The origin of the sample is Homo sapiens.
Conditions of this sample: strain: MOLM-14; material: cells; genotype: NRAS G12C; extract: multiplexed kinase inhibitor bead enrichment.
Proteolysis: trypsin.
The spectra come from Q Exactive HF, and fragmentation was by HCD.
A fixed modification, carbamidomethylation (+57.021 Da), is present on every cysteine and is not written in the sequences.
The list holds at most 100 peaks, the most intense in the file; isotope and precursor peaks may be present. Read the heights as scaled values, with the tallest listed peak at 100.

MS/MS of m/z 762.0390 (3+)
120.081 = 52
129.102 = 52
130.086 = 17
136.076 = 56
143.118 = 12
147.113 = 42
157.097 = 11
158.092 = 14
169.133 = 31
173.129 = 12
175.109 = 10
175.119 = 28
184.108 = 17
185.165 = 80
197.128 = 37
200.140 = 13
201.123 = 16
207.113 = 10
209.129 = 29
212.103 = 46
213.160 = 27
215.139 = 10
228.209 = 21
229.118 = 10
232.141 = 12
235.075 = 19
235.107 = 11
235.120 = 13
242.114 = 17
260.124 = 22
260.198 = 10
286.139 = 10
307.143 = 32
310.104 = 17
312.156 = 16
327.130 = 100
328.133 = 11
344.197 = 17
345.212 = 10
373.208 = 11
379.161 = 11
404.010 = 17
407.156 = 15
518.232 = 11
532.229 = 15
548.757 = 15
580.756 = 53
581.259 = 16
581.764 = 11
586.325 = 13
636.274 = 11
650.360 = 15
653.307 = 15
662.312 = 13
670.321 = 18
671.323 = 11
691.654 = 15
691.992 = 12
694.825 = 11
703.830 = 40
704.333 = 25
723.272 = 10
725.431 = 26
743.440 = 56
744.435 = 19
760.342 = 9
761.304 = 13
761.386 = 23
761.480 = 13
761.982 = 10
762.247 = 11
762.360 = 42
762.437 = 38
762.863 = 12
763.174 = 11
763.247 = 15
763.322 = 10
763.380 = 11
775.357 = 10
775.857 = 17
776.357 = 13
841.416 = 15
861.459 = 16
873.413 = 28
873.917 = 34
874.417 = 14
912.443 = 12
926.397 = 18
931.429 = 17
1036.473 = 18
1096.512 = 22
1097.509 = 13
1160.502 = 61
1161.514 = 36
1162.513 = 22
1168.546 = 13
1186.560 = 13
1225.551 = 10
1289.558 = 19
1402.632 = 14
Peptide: VLPNDPVFLEPHEEM(ox)TLCK, probability 0.99
Modified residues: oxidation on M15
Molecular formula: C101H158N24O32S2
Calculated mass: 2283.0915 Da
Precursor error: +1.6 ppm
Bonds covered: 10 of 18
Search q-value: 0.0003
Protein's organism: Homo sapiens
Observed mass: 2283.095 Da
Residues the ladder does not order: V1-L2, P3-D5, P6-V7, E13-L17
Peak assignments:
- immonium F, 120.081
- y1-H2O, 129.102
- y1-NH3, 130.086
- y1, 147.113
- a2, 185.165
- b2, 213.160
- y2, 307.143
- internal DPV, 312.156
- internal PND, 327.130
- internal PND isotope, 328.133
- internal PVF, 344.197
- y8++, 532.229
- y9-CH4SO++, 548.757
- y9++, 580.756
- y9++ isotope, 581.259
- y9++ 2nd isotope, 581.764
- internal PVFLE, 586.325
- y10-H2O++, 636.274
- internal PNDPVF, 670.321
- internal PNDPVF isotope, 671.323
- y12++, 775.357
- y12++ isotope, 775.857
- y12++ 2nd isotope, 776.357
- y14-CH4SO++, 841.416
- y14++, 873.413
- b15-NH3++, 873.917
- b15-NH3++ isotope, 874.417
- y7, 926.397
- y17++, 1036.473
- y9-CH4SO, 1096.512
- y9-CH4SO isotope, 1097.509
- y9, 1160.502
- y9 isotope, 1161.514
- y9 2nd isotope, 1162.513
- y10-CH4SO, 1225.551
- y10, 1289.558
- y11, 1402.632